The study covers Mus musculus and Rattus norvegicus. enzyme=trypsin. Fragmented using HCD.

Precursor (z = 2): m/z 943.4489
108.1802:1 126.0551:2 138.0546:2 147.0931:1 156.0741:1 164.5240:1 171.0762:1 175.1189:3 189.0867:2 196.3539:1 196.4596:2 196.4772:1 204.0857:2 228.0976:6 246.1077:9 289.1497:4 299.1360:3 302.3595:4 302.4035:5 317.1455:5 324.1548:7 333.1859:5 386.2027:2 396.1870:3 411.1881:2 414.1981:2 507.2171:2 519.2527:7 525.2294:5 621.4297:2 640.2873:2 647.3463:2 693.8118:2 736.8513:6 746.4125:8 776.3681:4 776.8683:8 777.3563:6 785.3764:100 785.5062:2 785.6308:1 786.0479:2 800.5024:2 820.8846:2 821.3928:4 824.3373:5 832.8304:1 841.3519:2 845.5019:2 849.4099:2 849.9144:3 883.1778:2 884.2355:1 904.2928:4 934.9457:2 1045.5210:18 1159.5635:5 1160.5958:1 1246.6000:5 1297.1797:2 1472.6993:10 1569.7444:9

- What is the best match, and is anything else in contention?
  {"TSGAPPESNPSDVKGEGTR": "99%"}

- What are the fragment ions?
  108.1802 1 ?
126.0551 2 ?
138.0546 2 ?
147.0931 1 ?
156.0741 1 ?
164.5240 1 ?
171.0762 1 b2-H2O
175.1189 3 y1
189.0867 2 b2
196.3539 1 ?
196.4596 2 ?
196.4772 1 ?
204.0857 2 ?
228.0976 6 b3-H2O
246.1077 9 b3
289.1497 4 a4
299.1360 3 b4-H2O
302.3595 4 ?
302.4035 5 ?
317.1455 5 b4
324.1548 7 internal-PPE
333.1859 5 y3
386.2027 2 a5
396.1870 3 b5-H2O
411.1881 2 internal-PPES
414.1981 2 b5
507.2171 2 ?
519.2527 7 y5
525.2294 5 internal-PPESN
621.4297 2 ?
640.2873 2 b7
647.3463 2 y6
693.8118 2 ?
736.8513 6 y14^2
746.4125 8 y7
776.3681 4 y15-H2O^2
776.8683 8 y15-NH3^2
777.3563 6 b16^2
785.3764 100 y15^2
785.5062 2 ?
785.6308 1 ?
786.0479 2 ?
800.5024 2 ?
820.8846 2 y16^2
821.3928 4 y16^2 M+1
824.3373 5 b9-NH3
832.8304 1 ?
841.3519 2 ?
845.5019 2 ?
849.4099 2 y17^2
849.9144 3 y17^2 M+1
883.1778 2 ?
884.2355 1 ?
904.2928 4 ?
934.9457 2 ?
1045.5210 18 y10
1159.5635 5 y11
1160.5958 1 ?
1246.6000 5 y12
1297.1797 2 ?
1472.6993 10 y14
1569.7444 9 y15